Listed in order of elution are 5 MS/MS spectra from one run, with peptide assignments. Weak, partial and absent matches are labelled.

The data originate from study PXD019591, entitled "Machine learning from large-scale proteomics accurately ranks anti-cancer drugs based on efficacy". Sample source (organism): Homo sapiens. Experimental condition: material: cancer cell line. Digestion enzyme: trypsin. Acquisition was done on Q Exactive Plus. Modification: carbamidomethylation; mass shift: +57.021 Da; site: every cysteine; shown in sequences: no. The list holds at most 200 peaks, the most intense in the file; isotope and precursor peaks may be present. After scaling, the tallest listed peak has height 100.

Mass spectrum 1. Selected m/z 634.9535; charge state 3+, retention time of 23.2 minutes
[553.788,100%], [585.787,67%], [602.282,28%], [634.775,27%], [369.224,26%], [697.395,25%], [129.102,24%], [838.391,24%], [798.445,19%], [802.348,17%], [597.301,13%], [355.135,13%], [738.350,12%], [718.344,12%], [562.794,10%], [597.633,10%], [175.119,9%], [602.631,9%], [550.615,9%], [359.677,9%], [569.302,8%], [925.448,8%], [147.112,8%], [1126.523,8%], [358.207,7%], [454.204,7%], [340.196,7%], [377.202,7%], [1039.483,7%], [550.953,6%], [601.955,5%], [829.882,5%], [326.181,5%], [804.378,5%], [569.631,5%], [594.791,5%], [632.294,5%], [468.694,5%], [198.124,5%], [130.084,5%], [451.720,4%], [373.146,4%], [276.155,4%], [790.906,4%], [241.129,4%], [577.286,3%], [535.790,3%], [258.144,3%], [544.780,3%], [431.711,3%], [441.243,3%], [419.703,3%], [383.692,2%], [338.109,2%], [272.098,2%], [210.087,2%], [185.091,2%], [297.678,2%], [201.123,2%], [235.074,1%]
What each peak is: y(1)-H2O+ at 129.102 | y(1)-NH3+ at 130.084 | y(1)+ at 147.112 | b(2)-H3PO4+ at 198.124 | y(2)-H2O+ at 258.144 | y(2)+ at 276.155 | y(3)+ at 377.202 | b(8)-H3PO4++ at 383.692 | y(12)++ at 632.294 | y(16)++ at 804.378 | b(17)-H3PO4++ at 829.882 | y(9)+ at 925.448 | y(10)+ at 1039.483 | y(11)+ at 1126.523
Top hit: KS[+79.9663]LGSSHSNSSSSSLTEK
Estimated confidence: 0.90
Close rivals: nothing close
Formula: C72H124N23O35P
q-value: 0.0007
Order taken from the database: K1-S2, L3-S6, S10-L15

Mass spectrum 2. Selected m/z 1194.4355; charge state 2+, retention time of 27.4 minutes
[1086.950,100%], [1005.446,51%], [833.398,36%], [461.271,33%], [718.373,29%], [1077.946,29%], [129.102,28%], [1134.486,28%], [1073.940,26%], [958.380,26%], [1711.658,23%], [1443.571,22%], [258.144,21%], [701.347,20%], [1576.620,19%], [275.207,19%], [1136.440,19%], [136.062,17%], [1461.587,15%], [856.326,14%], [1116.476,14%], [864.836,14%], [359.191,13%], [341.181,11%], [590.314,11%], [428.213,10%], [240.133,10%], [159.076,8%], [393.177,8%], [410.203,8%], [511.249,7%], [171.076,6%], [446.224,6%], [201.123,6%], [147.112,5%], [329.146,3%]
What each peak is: y(1)-H2O+ at 129.102 | y(1)+ at 147.112 | b(2)+ at 159.076 | internal VT at 201.123 | b(3)-H2O+ at 240.133 | b(3)+ at 258.144 | y(2)+ at 275.207 | b(4)-H2O+ at 341.181 | b(4)+ at 359.191 | b(5)-H2O+ at 428.213 | b(5)+ at 446.224 | y(4)+ at 461.271 | y(5)+ at 590.314 | y(6)-NH3+ at 701.347 | y(6)+ at 718.373 | y(7)+ at 833.398 | y(9)+ at 1005.446 | y(10)-H2O+ at 1116.476 | y(10)+ at 1134.486 | y(13)-H3PO4+ at 1461.587 | y(14)-H3PO4+ at 1576.620
Top hit: TGVTSTS[+79.9663]DS[+79.9663]EEEGDDQEGEKK
Estimated confidence: 0.55
Close rivals: TGVTST[+79.9663]SDS[+79.9663]EEEGDDQEGEKK (prob. 0.30); TGVTS[+79.9663]TSDS[+79.9663]EEEGDDQEGEKK (prob. 0.10)
The peaks do not settle the modification site.

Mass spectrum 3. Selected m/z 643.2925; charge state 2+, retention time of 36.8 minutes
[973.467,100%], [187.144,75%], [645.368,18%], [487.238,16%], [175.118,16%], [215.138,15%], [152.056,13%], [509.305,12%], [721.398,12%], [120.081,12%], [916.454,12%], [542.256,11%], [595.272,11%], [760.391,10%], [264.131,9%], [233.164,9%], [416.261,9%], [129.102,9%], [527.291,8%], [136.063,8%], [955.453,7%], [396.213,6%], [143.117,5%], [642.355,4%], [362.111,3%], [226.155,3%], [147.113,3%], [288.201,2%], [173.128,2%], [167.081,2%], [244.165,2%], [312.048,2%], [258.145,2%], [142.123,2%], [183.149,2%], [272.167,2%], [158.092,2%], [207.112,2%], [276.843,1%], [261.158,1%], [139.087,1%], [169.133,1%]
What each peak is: y(1)-NH3+ at 158.092 | y(1)+ at 175.118 | a(2)+ at 187.144 | b(2)+ at 215.138 | a(3)+ at 244.165 | y(2)+ at 288.201 | y(3)+ at 416.261 | y(9)-H3PO4++ at 487.238 | y(4)-NH3+ at 527.291 | y(5)+ at 645.368 | y(6)+ at 760.391 | y(8)-H3PO4+ at 916.454 | y(9)-H3PO4+ at 973.467
Top hit: TLGS[+79.9663]SDTQQLR
Estimated confidence: 0.75
Close rivals: TLGSS[+79.9663]DTQQLR (prob. 0.20)
The peaks do not settle the modification site.

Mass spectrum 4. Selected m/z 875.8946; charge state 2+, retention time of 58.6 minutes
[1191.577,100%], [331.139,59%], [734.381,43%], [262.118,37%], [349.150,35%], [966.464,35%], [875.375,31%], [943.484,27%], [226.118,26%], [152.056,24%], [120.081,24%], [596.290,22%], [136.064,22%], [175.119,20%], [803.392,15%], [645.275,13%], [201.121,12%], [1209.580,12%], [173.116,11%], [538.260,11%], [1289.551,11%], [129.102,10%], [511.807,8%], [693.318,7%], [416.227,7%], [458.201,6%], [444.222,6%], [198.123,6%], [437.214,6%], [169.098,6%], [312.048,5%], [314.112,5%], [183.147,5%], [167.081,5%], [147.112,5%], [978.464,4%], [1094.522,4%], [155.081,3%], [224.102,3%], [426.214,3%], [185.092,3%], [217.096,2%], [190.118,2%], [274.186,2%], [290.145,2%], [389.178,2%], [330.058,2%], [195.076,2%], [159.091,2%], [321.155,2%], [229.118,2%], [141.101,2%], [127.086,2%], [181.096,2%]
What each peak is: imm F at 120.081 | y(1)+ at 175.119 | internal PQ-CO at 198.123 | internal SL at 201.121 | internal PQ at 226.118 | b(2)+ at 262.118 | y(2)+ at 290.145 | a(3)+ at 321.155 | b(3)-H2O+ at 331.139 | b(3)+ at 349.150 | internal PQY at 389.178 | y(3)+ at 437.214 | b(4)-H2O+ at 444.222 | y(4)+ at 538.260 | y(10)-H3PO4++ at 596.290 | y(10)++ at 645.275 | y(6)+ at 734.381 | y(8)-H3PO4+ at 966.464 | y(9)-H3PO4+ at 1094.522 | y(10)-H3PO4+ at 1191.577 | y(10)+ at 1289.551
Top hit: FNSLPQYS[+79.9663]PVTFDR
Estimated confidence: 0.99
Close rivals: nothing close
Formula: C77H112N19O26P
Order taken from the database: F1-N2, P5-S8, P9-V10

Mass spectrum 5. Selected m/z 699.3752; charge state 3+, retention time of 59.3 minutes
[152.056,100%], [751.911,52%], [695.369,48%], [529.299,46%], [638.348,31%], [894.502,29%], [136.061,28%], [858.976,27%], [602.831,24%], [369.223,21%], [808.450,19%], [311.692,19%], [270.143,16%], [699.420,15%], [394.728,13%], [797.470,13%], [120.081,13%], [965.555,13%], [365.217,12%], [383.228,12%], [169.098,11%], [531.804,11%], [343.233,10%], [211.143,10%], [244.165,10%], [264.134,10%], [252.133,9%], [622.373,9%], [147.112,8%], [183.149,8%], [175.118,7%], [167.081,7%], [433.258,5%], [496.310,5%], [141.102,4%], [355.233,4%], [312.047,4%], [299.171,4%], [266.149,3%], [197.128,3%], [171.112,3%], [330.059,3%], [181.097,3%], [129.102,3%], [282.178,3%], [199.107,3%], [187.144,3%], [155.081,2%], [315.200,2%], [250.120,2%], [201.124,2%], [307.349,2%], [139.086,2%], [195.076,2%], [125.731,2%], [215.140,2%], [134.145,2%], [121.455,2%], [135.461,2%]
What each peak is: imm F at 120.081 | internal PA-CO at 141.102 | internal PA at 169.098 | internal PT-CO at 171.112 | y(1)+ at 175.118 | internal PT-H2O at 181.097 | a(2)+ at 183.149 | internal TL-CO at 187.144 | internal TL-H2O at 197.128 | internal PT at 199.107 | b(2)+ at 211.143 | internal TL at 215.140 | internal PAT-H2O at 252.133 | internal PAT at 270.143 | b(3)+ at 282.178 | internal LNA at 299.171 | y(5)++ at 311.692 | a(4)+ at 355.233 | b(4)-H2O+ at 365.217 | y(3)+ at 369.223 | b(4)+ at 383.228 | y(7)-H3PO4++ at 394.728 | b(5)+ at 496.310 | y(10)-H3PO4++ at 529.299 | y(11)-H3PO4++ at 602.831 | y(5)+ at 622.373 | y(12)-H3PO4++ at 638.348 | y(13)-H3PO4++ at 695.369 | y(14)-H3PO4++ at 751.911 | y(15)-H3PO4++ at 808.450 | y(16)-H3PO4++ at 858.976 | y(17)-H3PO4++ at 894.502
Top hit: LPATLLNAFPTAPS[+79.9663]PRPPR
Estimated confidence: 0.99
Close rivals: nothing close
Formula: C93H151N26O27P
Order taken from the database: L1-P2, L6-S14, P15-R16